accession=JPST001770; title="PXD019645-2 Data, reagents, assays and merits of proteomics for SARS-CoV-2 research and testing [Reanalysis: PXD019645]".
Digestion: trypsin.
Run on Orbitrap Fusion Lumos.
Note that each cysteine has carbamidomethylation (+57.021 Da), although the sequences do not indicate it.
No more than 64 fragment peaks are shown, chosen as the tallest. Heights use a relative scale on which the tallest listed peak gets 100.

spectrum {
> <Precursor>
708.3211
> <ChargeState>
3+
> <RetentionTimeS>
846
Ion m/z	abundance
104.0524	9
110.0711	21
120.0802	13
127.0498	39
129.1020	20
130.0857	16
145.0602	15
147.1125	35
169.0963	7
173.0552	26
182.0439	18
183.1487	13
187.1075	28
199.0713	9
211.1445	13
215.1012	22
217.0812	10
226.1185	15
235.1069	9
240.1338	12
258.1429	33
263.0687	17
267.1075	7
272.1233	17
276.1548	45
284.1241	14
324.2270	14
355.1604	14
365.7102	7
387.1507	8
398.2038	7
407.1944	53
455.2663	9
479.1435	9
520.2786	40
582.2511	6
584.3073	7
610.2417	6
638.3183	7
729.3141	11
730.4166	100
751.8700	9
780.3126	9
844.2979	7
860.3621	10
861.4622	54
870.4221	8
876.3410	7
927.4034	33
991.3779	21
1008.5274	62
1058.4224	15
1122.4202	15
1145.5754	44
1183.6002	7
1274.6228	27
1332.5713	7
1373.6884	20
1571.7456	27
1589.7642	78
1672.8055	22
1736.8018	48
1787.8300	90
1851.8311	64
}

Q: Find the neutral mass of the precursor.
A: Subtract 1.00728 from the m/z and multiply the result by 3: 2121.941 Da.

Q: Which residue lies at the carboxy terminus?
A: The residue is lysine (K).

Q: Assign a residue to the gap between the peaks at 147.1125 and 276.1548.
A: Between the peaks lies a gap of 129.0423, matching glutamate (E), for which the residue mass is 129.0426.

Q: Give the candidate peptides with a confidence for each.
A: GDVDM[Oxidation]SEVEHFMPILMEK, probability 99%

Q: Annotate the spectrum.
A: y6+ at 730.4166 | y15-CH4SO+ at 1787.8300 | y13+ at 1589.7642 | y15+ at 1851.8311 | y8+ at 1008.5274 | y7+ at 861.4622 | y3+ at 407.1944 | y14+ at 1736.8018 | y2+ at 276.1548 | y9+ at 1145.5754 | y4+ at 520.2786 | y1+ at 147.1125 | y2-H2O+ at 258.1429 | DV-CO internal at 187.1075 | y13-H2O+ at 1571.7456 | y10+ at 1274.6228 | b2+ at 173.0552 | y14-CH4SO+ at 1672.8055 | DV internal at 215.1012 | imm(H) at 110.0711 | y1-H2O+ at 129.1020 | y11+ at 1373.6884 | DM[Oxidation] internal at 263.0687 | b3+ at 272.1233 | y1-NH3+ at 130.0857 | a2+ at 145.0602 | PIL internal at 324.2270 | imm(F) at 120.0802 | PI internal at 211.1445 | PI-CO internal at 183.1487 | SE internal at 217.0812 | imm(M) at 104.0524 | MPIL internal at 455.2663 | y12++ at 751.8700 | DM[Oxidation]SE internal at 479.1435 | SE-H2O internal at 199.0713 | b4+ at 387.1507 | PILME internal at 584.3073 | EH internal at 267.1075 | y6++ at 365.7102

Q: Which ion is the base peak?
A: The peak at m/z 730.4166 comes from y6+, that is, the last 6 residues (PILMEK), charge 1+.

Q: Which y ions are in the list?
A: y1, y2, y3, y4, y6, y7, y8, y9, y10, y11, y12, y13, y14 and y15.

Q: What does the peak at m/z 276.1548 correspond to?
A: m/z 276.1548 is identified as y2+, representing the last 2 residues (EK), charge 1+.